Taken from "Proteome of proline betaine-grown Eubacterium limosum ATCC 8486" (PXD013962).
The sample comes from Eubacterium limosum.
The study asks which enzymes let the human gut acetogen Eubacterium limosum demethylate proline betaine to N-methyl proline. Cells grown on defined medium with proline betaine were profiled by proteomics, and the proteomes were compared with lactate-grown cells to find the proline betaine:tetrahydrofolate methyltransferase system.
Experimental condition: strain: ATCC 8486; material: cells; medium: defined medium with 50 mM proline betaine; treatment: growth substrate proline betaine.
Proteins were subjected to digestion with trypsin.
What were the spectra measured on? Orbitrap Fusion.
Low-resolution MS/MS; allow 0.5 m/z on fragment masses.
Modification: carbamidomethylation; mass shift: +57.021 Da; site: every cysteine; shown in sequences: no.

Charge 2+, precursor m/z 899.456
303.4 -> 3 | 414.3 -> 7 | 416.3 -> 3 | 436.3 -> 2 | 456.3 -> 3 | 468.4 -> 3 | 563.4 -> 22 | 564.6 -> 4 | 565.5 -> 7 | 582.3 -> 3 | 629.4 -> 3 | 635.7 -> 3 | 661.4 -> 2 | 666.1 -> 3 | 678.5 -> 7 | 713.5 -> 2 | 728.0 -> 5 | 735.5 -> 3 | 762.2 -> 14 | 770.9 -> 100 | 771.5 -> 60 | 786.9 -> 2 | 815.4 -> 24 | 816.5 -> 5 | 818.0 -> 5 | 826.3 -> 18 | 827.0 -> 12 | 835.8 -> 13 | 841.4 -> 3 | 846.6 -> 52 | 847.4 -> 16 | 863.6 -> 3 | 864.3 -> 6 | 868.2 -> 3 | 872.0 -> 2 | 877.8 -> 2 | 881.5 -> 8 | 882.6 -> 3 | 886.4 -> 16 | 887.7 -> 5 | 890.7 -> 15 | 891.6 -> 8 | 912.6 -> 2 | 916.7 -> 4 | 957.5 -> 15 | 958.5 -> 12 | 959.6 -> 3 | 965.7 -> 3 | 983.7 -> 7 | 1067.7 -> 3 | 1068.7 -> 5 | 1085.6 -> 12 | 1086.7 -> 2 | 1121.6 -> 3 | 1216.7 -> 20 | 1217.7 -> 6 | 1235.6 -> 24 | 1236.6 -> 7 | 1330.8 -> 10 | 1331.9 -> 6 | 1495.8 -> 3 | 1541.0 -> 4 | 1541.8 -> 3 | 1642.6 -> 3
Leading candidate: KEPLNMQAAHDFIGAR
Probability correct: 0.99
Molecular formula: C78H124N24O23S
Monoisotopic mass: 1796.8992 Da
Intensity explained: 57%
Bond coverage: 12 of 15
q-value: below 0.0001
Observed mass: 1796.897 Da
Fragment matches:
y3: 303.4
y4: 416.3
y5: 563.4
y6: 678.5
y7: 815.4
y8: 886.4
y9: 957.5
y10: 1085.6
y11: 1216.7
y12: 1330.8
y12^2: 666.1
y14: 1541.0
y14^2: 770.9
y15^2: 835.8
b4: 468.4
b5: 582.3
b7: 841.4
b8: 912.6
b9: 983.7
b11: 1235.6
b13: 1495.8
y6-NH3: 661.4
y10-H2O: 1067.7
y14-H2O^2: 762.2
b5-NH3: 565.5
precursor-H2O^2: 890.7
y5+i: 564.6
y7+i: 816.5
y10+i: 1086.7
b11+i: 1236.6
y12+i: 1331.9
y14+i: 1541.8